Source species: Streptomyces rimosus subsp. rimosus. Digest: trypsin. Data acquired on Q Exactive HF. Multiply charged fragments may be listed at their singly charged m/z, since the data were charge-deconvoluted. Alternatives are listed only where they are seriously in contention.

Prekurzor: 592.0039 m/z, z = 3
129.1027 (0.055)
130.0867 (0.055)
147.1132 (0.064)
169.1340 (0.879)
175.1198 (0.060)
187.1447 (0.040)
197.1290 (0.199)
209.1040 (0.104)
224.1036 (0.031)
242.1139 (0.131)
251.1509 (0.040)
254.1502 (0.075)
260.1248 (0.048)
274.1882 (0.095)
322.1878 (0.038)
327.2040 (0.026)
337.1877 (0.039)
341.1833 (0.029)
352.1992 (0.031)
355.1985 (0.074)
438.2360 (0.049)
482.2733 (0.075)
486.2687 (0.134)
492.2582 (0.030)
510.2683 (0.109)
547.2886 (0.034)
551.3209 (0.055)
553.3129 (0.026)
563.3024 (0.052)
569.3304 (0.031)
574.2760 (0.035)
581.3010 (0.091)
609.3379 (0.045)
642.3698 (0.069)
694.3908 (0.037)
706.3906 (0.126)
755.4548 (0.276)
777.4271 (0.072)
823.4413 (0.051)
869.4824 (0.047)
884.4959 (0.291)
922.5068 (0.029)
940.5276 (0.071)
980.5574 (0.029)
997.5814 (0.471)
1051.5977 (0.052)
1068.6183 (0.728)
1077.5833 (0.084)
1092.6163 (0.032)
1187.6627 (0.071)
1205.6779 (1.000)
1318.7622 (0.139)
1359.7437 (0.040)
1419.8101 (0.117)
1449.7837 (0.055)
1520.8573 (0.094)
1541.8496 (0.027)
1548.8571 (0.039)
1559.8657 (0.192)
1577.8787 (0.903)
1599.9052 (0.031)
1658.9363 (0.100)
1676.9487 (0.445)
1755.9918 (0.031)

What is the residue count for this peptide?
It contains 18 residues.

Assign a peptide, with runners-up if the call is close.
PVGTTIHAIELRPGGGAK
Match confidence: high

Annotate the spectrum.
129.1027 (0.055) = y1-H2O
130.0867 (0.055) = y1-NH3
147.1132 (0.064) = y1
169.1340 (0.879) = a2
175.1198 (0.060) = ?
187.1447 (0.040) = ?
197.1290 (0.199) = b2
209.1040 (0.104) = int. HA
224.1036 (0.031) = ?
242.1139 (0.131) = int. GTT-H2O
251.1509 (0.040) = int. IH
254.1502 (0.075) = b3
260.1248 (0.048) = int. GTT
274.1882 (0.095) = ?
322.1878 (0.038) = int. IHA
327.2040 (0.026) = a4
337.1877 (0.039) = b4-H2O
341.1833 (0.029) = ?
352.1992 (0.031) = int. TIH
355.1985 (0.074) = b4
438.2360 (0.049) = b5-H2O
482.2733 (0.075) = ?
486.2687 (0.134) = y6
492.2582 (0.030) = ?
510.2683 (0.109) = ?
547.2886 (0.034) = ?
551.3209 (0.055) = b6-H2O
553.3129 (0.026) = ?
563.3024 (0.052) = ?
569.3304 (0.031) = b6
574.2760 (0.035) = ?
581.3010 (0.091) = ?
609.3379 (0.045) = ?
642.3698 (0.069) = y7
694.3908 (0.037) = ?
706.3906 (0.126) = b7
755.4548 (0.276) = y8
777.4271 (0.072) = b8
823.4413 (0.051) = ?
869.4824 (0.047) = ?
884.4959 (0.291) = y9
922.5068 (0.029) = ?
940.5276 (0.071) = ?
980.5574 (0.029) = y10-NH3
997.5814 (0.471) = y10
1051.5977 (0.052) = y11-NH3
1068.6183 (0.728) = y11
1077.5833 (0.084) = ?
1092.6163 (0.032) = ?
1187.6627 (0.071) = y12-H2O
1205.6779 (1.000) = y12
1318.7622 (0.139) = y13
1359.7437 (0.040) = ?
1419.8101 (0.117) = y14
1449.7837 (0.055) = ?
1520.8573 (0.094) = y15
1541.8496 (0.027) = ?
1548.8571 (0.039) = ?
1559.8657 (0.192) = y16-H2O
1577.8787 (0.903) = y16
1599.9052 (0.031) = ?
1658.9363 (0.100) = y17-H2O
1676.9487 (0.445) = y17
1755.9918 (0.031) = ?